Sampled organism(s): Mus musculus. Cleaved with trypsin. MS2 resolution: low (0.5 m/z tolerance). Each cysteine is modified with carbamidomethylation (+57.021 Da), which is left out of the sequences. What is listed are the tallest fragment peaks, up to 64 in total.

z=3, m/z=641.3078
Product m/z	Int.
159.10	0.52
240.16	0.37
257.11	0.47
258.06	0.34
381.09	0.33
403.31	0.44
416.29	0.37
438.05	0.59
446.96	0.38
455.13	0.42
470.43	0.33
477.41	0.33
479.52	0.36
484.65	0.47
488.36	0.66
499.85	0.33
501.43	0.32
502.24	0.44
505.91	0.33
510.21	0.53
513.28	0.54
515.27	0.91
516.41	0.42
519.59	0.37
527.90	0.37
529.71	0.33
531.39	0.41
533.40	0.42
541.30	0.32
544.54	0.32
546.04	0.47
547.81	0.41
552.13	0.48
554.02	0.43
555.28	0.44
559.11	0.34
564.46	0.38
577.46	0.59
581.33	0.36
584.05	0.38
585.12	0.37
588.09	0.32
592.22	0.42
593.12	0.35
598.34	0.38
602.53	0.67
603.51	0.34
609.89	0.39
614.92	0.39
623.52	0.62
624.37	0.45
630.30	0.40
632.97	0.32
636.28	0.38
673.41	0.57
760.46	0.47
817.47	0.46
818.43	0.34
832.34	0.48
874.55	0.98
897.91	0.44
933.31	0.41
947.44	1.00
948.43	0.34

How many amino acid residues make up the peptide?
19 residues long.

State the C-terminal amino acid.
Lysine (K)

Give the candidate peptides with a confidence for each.
KSAEVDSDDTGGSAAQKQK
Confidence: 99%

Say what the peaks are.
403.31 [y3] | 531.39 [y4] | 602.53 [y5] | 673.41 [y6] | 760.46 [y7] | 817.47 [y8] | 874.55 [y9] | 438.05 [y9(2+)] | 488.36 [y10(2+)] | 897.91 [y18(2+)] | 416.29 [b4] | 515.27 [b5] | 630.30 [b6] | 832.34 [b8] | 947.44 [b9] | 546.04 [y11(2+) or y16(3+)] | 516.41 [b5 M+1] | 948.43 [b9 M+1]

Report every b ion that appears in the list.
b4, b5, b6, b8 and b9.

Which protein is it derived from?
Kinesin-1 heavy chain (Kif5b, Q61768), residues 813 to 831.